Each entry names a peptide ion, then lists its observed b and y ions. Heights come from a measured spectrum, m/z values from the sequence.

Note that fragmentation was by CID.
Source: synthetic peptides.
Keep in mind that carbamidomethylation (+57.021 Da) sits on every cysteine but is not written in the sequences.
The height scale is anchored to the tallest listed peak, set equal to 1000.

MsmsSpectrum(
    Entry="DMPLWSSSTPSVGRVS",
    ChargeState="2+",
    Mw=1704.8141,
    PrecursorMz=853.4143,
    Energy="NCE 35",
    mz_values=[247.075, 344.127, 361.219, 418.241, 445.241, 457.212, 517.309, 532.273, 604.341, 625.312, 643.291, 701.394, 730.323, 730.381, 751.359, 795.901, 800.893, 802.442, 817.355, 889.474, 904.387, 976.506, 1005.435, 1063.538, 1102.487, 1189.519, 1249.617, 1288.588, 1345.609, 1362.701, 1459.754, 1501.710],
    intensity_values=[3, 13, 8, 145, 1, 36, 24, 1, 17, 26, 96, 495, 1000, 1000, 71, 13, 80, 129, 31, 81, 39, 118, 130, 250, 4, 9, 92, 61, 7, 9, 16, 6],
    annotation=["b2", "b3", "y3", "y4", "y9²⁺", "b4", "y5", "y11²⁺", "y6", "y12²⁺", "b5", "y7", "b6", "y14²⁺", "b14²⁺", "y15²⁺", "b15²⁺", "y8", "b7", "y9", "b8", "y10", "b9", "y11", "b10", "b11", "y12", "b12", "b13", "y13", "y14", "b14"]
)

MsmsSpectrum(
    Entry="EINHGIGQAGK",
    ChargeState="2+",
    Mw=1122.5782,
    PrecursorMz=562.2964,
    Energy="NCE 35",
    mz_values=[204.134, 243.134, 275.171, 276.132, 287.171, 357.177, 361.185, 384.212, 403.230, 425.214, 441.233, 460.251, 494.236, 497.775, 551.257, 573.336, 630.357, 664.341, 721.363, 767.416, 849.421, 881.459, 920.458, 977.480, 994.543],
    intensity_values=[146, 52, 253, 71, 12, 69, 33, 365, 45, 107, 656, 541, 285, 694, 286, 177, 1000, 258, 92, 511, 168, 250, 160, 242, 70],
    annotation=["y2", "b2", "y3", "b5²⁺", "y6²⁺", "b3", "b7²⁺", "y8²⁺", "y4", "b8²⁺", "y9²⁺", "y5", "b4", "y10²⁺", "b5", "y6", "y7", "b6", "b7", "y8", "b8", "y9", "b9", "b10", "y10"]
)

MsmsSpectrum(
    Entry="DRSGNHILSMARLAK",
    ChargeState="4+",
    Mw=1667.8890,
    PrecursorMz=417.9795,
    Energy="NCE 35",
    mz_values=[147.113, 166.121, 180.087, 218.150, 223.102, 230.476, 244.171, 272.135, 297.181, 298.491, 327.502, 331.234, 334.149, 345.210, 371.182, 380.562, 388.726, 390.691, 394.861, 437.584, 445.268, 446.895, 447.233, 466.594, 484.589, 487.335, 490.749, 501.810, 508.268, 518.628, 530.232, 556.269, 558.372, 570.340, 627.361, 655.872, 667.291, 689.413, 699.388, 726.380, 776.445, 777.438, 780.375, 889.529, 893.459],
    intensity_values=[66, 5, 2, 20, 5, 13, 12, 21, 4, 9, 16, 34, 547, 40, 15, 115, 155, 367, 47, 14, 1000, 119, 119, 39, 96, 44, 53, 467, 269, 41, 152, 16, 86, 32, 5, 2, 221, 56, 4, 19, 79, 22, 2, 6, 1],
    annotation=["y1", "y3²⁺", "b3²⁺", "y2", "b6³⁺", "y6³⁺", "y4²⁺", "b2", "y8³⁺", "b8³⁺", "b9³⁺", "y3", "b6²⁺", "y6²⁺", "b10³⁺", "y10³⁺", "y7²⁺", "b7²⁺", "b11³⁺", "y12³⁺", "y8²⁺", "b12³⁺", "b8²⁺", "y13³⁺", "b13³⁺", "y4", "b9²⁺", "y9²⁺", "b14³⁺", "y14³⁺", "b5", "b10²⁺", "y5", "y10²⁺", "y11²⁺", "y12²⁺", "b6", "y6", "y13²⁺", "b13²⁺", "y7", "y14²⁺", "b7", "y8", "b8"]
)

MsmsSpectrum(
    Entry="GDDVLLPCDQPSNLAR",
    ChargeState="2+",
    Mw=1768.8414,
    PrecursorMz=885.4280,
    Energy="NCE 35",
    mz_values=[246.156, 288.083, 359.240, 387.151, 473.283, 500.235, 530.746, 560.315, 579.272, 613.319, 635.814, 657.368, 692.356, 710.372, 741.890, 785.426, 799.404, 856.917, 870.403, 900.453, 985.430, 1060.484, 1113.488, 1157.537, 1210.541, 1270.621, 1297.573, 1383.705, 1411.616, 1482.773, 1524.700, 1595.737, 1597.800],
    intensity_values=[1, 6, 12, 12, 7, 59, 3, 3, 65, 224, 68, 95, 21, 4, 8, 42, 3, 2, 6, 11, 13, 14, 45, 1000, 2, 111, 2, 21, 5, 1, 7, 9, 1],
    annotation=["y2", "b3", "y3", "b4", "y4", "b5", "y9²⁺", "y5", "y10²⁺", "b6", "y11²⁺", "y6", "y12²⁺", "b7", "y13²⁺", "y7", "y14²⁺", "y15²⁺", "b8", "y8", "b9", "y9", "b10", "y10", "b11", "y11", "b12", "y12", "b13", "y13", "b14", "b15", "y14"]
)

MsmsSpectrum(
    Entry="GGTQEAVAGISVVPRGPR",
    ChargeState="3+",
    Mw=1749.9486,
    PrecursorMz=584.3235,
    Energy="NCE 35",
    mz_values=[175.119, 216.098, 243.151, 272.172, 291.677, 329.193, 341.211, 344.156, 390.746, 434.262, 473.199, 485.294, 490.804, 519.314, 544.236, 554.833, 582.347, 604.367, 639.886, 643.305, 681.415, 704.407, 711.889, 714.342, 740.399, 768.436, 780.484, 818.960, 847.471, 867.516, 884.447, 971.479, 980.600, 1037.621, 1070.548, 1169.616, 1207.727],
    intensity_values=[8, 21, 2, 10, 25, 10, 100, 29, 46, 107, 147, 29, 71, 673, 84, 786, 5, 521, 1000, 107, 83, 901, 35, 109, 38, 333, 11, 31, 8, 14, 28, 9, 1, 4, 11, 3, 1],
    annotation=["y1", "b3", "y4²⁺", "y2", "y5²⁺", "y3", "y6²⁺", "b4", "y7²⁺", "y8²⁺", "b5", "y4", "y9²⁺", "y10²⁺", "b6", "y11²⁺", "y5", "y12²⁺", "y13²⁺", "b7", "y6", "y14²⁺", "b15²⁺", "b8", "b16²⁺", "y15²⁺", "y7", "y16²⁺", "y17²⁺", "y8", "b10", "b11", "y9", "y10", "b12", "b13", "y12"]
)

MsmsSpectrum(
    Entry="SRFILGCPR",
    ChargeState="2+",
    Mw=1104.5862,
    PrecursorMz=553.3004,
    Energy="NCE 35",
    mz_values=[175.119, 244.140, 245.116, 272.172, 301.658, 309.192, 358.200, 391.209, 417.718, 432.202, 466.245, 489.224, 504.293, 509.784, 602.308, 617.377, 674.398, 715.392, 834.429, 862.460, 931.482],
    intensity_values=[39, 180, 17, 119, 1, 2, 13, 55, 14, 91, 17, 568, 90, 50, 588, 223, 119, 438, 536, 1000, 85],
    annotation=["y1", "b2", "y4²⁺", "y2", "y5²⁺", "b5²⁺", "y6²⁺", "b3", "b7²⁺", "y3", "b8²⁺", "y4", "b4", "y8²⁺", "y5", "b5", "b6", "y6", "b7", "y7", "b8"]
)

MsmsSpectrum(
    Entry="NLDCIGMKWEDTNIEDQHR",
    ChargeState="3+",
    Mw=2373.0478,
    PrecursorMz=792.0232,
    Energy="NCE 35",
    mz_values=[228.134, 278.135, 312.178, 342.657, 343.161, 399.199, 440.236, 456.220, 503.192, 506.744, 555.263, 564.257, 616.276, 624.281, 673.297, 681.794, 684.306, 721.818, 732.318, 785.866, 797.390, 804.338, 845.882, 851.386, 879.897, 910.403, 911.433, 932.433, 936.439, 967.917, 1012.481, 1016.454, 1031.946, 1100.475, 1118.512, 1127.508, 1130.510, 1247.555, 1256.550, 1362.582, 1442.630, 1463.629, 1690.756],
    intensity_values=[20, 13, 51, 11, 77, 84, 230, 42, 98, 214, 238, 106, 96, 60, 68, 85, 807, 171, 122, 59, 96, 72, 154, 113, 1000, 67, 250, 67, 284, 25, 145, 580, 29, 155, 42, 122, 23, 62, 51, 106, 36, 38, 1],
    annotation=["b2", "y4²⁺", "y2", "y5²⁺", "b3", "y6²⁺", "y3", "y7²⁺", "b4", "y8²⁺", "y4", "y9²⁺", "b5", "b10²⁺", "b6", "b11²⁺", "y5", "y11²⁺", "b12²⁺", "y12²⁺", "y6", "b7", "b14²⁺", "y13²⁺", "y14²⁺", "b15²⁺", "y7", "b8", "y15²⁺", "b16²⁺", "y8", "y16²⁺", "b17²⁺", "b18²⁺", "b9", "y9", "y18²⁺", "b10", "y10", "b11", "y11", "b12", "b14"]
)

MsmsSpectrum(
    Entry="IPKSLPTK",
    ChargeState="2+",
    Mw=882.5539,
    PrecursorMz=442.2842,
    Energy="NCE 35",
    mz_values=[147.113, 211.144, 213.639, 248.160, 337.216, 339.239, 345.213, 369.231, 385.742, 426.271, 458.297, 539.355, 545.329, 636.408, 673.424, 737.456, 770.477],
    intensity_values=[12, 48, 1, 5, 260, 25, 40, 2, 1000, 8, 13, 26, 130, 5, 165, 40, 171],
    annotation=["y1", "b2", "b4²⁺", "y2", "y6²⁺", "b3", "y3", "b7²⁺", "y7²⁺", "b4", "y4", "b5", "y5", "b6", "y6", "b7", "y7"]
)

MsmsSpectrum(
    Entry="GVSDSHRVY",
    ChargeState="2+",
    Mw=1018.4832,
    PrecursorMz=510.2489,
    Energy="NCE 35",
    mz_values=[157.097, 182.081, 244.129, 281.150, 287.658, 292.127, 331.174, 359.156, 370.178, 388.688, 432.204, 437.251, 481.738, 574.310, 583.247, 661.342, 739.348, 776.369, 838.417, 863.401, 962.469],
    intensity_values=[42, 117, 30, 60, 38, 25, 174, 37, 247, 92, 1000, 257, 67, 194, 108, 239, 125, 103, 22, 288, 1],
    annotation=["b2", "y1", "b3", "y2", "y4²⁺", "b6²⁺", "y5²⁺", "b4", "b7²⁺", "y6²⁺", "y7²⁺", "y3", "y8²⁺", "y4", "b6", "y5", "b7", "y6", "b8", "y7", "y8"]
)

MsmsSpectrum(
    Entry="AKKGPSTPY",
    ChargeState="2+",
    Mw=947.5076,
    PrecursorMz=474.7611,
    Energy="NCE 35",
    mz_values=[182.081, 193.132, 200.139, 279.134, 285.174, 328.234, 335.698, 375.195, 380.182, 384.224, 385.256, 439.243, 467.214, 482.309, 564.266, 569.341, 621.288, 670.388, 749.383, 767.441, 877.478],
    intensity_values=[174, 1, 91, 1000, 1, 60, 1, 62, 82, 152, 56, 92, 7, 12, 45, 64, 89, 730, 298, 348, 2],
    annotation=["y1", "b4²⁺", "b2", "y2", "b6²⁺", "b3", "b7²⁺", "y7²⁺", "y3", "b8²⁺", "b4", "y8²⁺", "y4", "b5", "y5", "b6", "y6", "b7", "y7", "b8", "y8"]
)

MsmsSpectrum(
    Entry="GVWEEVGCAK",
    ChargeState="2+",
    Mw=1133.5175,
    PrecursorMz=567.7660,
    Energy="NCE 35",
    mz_values=[218.150, 332.160, 343.176, 378.181, 435.202, 472.219, 489.721, 534.270, 539.255, 601.262, 663.313, 700.330, 757.352, 792.356, 917.382, 978.435, 988.419, 1077.503],
    intensity_values=[22, 1, 47, 130, 290, 84, 1000, 150, 33, 86, 157, 203, 93, 153, 42, 83, 48, 1],
    annotation=["y2", "y6²⁺", "b3", "y3", "y4", "b4", "y8²⁺", "y5", "y9²⁺", "b5", "y6", "b6", "b7", "y7", "b8", "y8", "b9", "y9"]
)